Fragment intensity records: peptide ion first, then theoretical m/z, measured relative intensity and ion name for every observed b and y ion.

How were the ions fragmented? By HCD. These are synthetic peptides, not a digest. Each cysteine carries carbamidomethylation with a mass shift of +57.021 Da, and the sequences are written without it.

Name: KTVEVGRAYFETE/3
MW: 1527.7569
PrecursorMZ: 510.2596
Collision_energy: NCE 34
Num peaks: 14
148.060 100 y1
230.150 6 b2
249.108 41 y2
329.218 3 b3
385.730 1 b7++
421.248 3 b8++
458.261 3 b4
502.780 21 b9++
557.329 2 b5
576.314 22 b10++
640.835 26 b11++
841.489 1 b8
1004.552 3 b9
1151.621 1 b10

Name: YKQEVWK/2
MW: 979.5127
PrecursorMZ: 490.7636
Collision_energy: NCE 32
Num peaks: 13
147.113 51 y1
275.137 13 b4++
292.166 30 b2
333.192 53 y2
409.232 54 y6++
420.224 10 b3
432.261 19 y3
549.267 4 b4
561.303 23 y4
648.335 8 b5
689.362 100 y5
817.457 32 y6
834.414 7 b6

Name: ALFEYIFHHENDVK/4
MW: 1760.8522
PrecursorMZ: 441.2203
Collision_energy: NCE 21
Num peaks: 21
147.113 6 y1
185.128 22 b2
246.181 31 y2
332.197 1 b3
371.180 2 y6++
434.547 2 y10+++
439.709 6 y7++
461.239 2 b4
477.561 1 y11+++
513.244 23 y8++
526.584 86 y12+++
564.279 8 y13+++
569.786 16 y9++
604.294 2 y5
624.303 2 b5
651.317 100 y10++
715.839 37 y11++
741.353 5 y6
789.373 5 y12++
878.411 2 y7
1025.480 2 y8

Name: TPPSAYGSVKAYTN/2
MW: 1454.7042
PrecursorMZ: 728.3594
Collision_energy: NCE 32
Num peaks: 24
133.061 16 y1
199.108 51 b2
234.108 24 y2
296.160 8 b3
383.193 5 b4
397.172 4 y3
454.230 9 b5
530.277 3 b11++
596.304 23 y5
611.809 5 b12++
617.293 7 b6
629.309 16 y12++
662.333 8 b13++
677.836 100 y13++
695.372 6 y6
782.404 4 y7
839.426 20 y8
860.415 5 b9
1002.489 17 y9
1059.547 2 b11
1073.526 9 y10
1160.558 11 y11
1222.610 6 b12
1257.611 58 y12

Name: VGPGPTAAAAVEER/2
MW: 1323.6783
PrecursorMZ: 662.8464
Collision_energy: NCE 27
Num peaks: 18
304.162 3 y2
311.171 6 b4
433.204 2 y3
507.764 10 y10++
532.273 2 y4
536.275 2 y11++
580.309 2 b7
584.801 100 y12++
603.310 4 y5
613.312 31 y13++
651.346 1 b8
674.347 7 y6
745.384 11 y7
816.421 5 y8
917.469 2 y9
1014.521 13 y10
1071.543 6 y11
1168.596 1 y12

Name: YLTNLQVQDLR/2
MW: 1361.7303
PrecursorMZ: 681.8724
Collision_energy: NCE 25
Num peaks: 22
175.119 10 y1
277.155 51 b2
288.203 43 y2
378.202 20 b3
403.230 19 y3
436.253 4 y7++
492.245 11 b4
493.275 4 y8++
531.289 43 y4
543.799 30 y9++
600.341 6 y10++
605.329 21 b5
630.357 57 y5
733.388 7 b6
758.416 89 y6
832.456 6 b7
871.500 41 y7
960.515 4 b8
985.543 41 y8
1075.542 3 b9
1086.590 100 y9
1199.674 4 y10

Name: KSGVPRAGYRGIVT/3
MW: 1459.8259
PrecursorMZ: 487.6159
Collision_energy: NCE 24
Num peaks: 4
120.066 1 y1
545.312 4 y10++
623.357 21 y12++
666.873 100 y13++

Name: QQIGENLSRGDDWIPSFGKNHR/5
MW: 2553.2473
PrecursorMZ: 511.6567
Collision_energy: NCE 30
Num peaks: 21
175.119 7 y1
257.124 6 b2
306.172 3 y5++
312.178 1 y2
314.835 15 y8+++
370.208 3 b3
379.706 10 y6++
423.222 18 y7++
426.221 4 y3
471.749 100 y8++
528.291 2 y9++
554.316 2 y4
591.292 1 y15+++
611.337 12 y5
657.308 7 b12++
736.357 5 y12++
750.347 3 b13++
758.406 11 y6
845.438 13 y7
942.490 4 y8
1313.608 3 b12

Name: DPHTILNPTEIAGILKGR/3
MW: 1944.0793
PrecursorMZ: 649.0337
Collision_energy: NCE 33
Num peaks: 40
175.119 5 y1
213.087 2 b2
232.140 10 y2
237.163 2 y4++
293.705 4 y5++
322.216 14 y6++
350.146 9 b3
357.735 18 y7++
360.235 13 y3
396.206 5 b7++
414.277 11 y8++
444.732 13 b8++
451.194 6 b4
473.319 31 y4
478.798 4 y9++
495.256 3 b9++
529.322 1 y10++
559.777 5 b10++
564.278 7 b5
577.848 26 y11++
586.404 14 y5
634.870 9 y12++
643.425 100 y6
677.362 20 b6
691.412 9 y13++
714.462 99 y7
747.954 4 y14++
791.405 32 b7
793.433 1 b15++
798.478 13 y15++
827.546 49 y8
867.007 2 y16++
888.457 4 b8
956.589 41 y9
989.505 2 b9
1057.636 11 y10
1118.548 12 b10
1154.689 13 y11
1231.632 1 b11
1268.732 3 y12

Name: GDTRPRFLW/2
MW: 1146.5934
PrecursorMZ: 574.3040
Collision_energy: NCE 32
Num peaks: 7
205.097 7 y1
318.181 2 y2
342.183 2 b6++
430.204 2 b4
472.259 2 b8++
488.280 100 y7++
718.404 13 y5